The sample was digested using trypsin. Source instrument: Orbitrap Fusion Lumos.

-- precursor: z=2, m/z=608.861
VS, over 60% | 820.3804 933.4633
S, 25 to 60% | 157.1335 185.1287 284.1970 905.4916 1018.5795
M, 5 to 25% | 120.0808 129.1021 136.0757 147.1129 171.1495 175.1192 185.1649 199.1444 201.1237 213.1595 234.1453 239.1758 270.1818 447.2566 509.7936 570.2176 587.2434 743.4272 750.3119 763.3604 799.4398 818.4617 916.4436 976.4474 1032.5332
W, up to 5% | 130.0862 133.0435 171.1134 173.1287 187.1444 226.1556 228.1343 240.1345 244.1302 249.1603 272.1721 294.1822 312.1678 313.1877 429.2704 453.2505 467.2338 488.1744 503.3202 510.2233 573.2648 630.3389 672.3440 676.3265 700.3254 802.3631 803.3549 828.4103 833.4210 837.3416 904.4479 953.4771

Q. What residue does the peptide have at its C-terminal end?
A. It is lysine (K).

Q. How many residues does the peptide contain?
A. 11 amino acid residues.

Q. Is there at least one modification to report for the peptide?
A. No.

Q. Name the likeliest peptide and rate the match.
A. VVLSSIDKVEK (prob. 0.99)

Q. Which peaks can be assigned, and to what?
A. y1 = 147.1129; y4 = 503.3202; y7 = 818.4617; y8 = 905.4916; y8 2+ = 453.2505; y9 = 1018.5795; y9 2+ = 509.7936; b2 = 199.1444; y1-H2O = 129.1021; y1-NH3 = 130.0862; a2 = 171.1495
Another precursor seems to contribute: ALVIGSNDNVSK/2 at m/z 608.83, with b2 = 185.1287; y2 = 234.1453; b3 = 284.1970; y4 = 447.2566; y6 = 676.3265; y7 = 763.3604; y8 = 820.3804; y9 = 933.4633; y10 = 1032.5332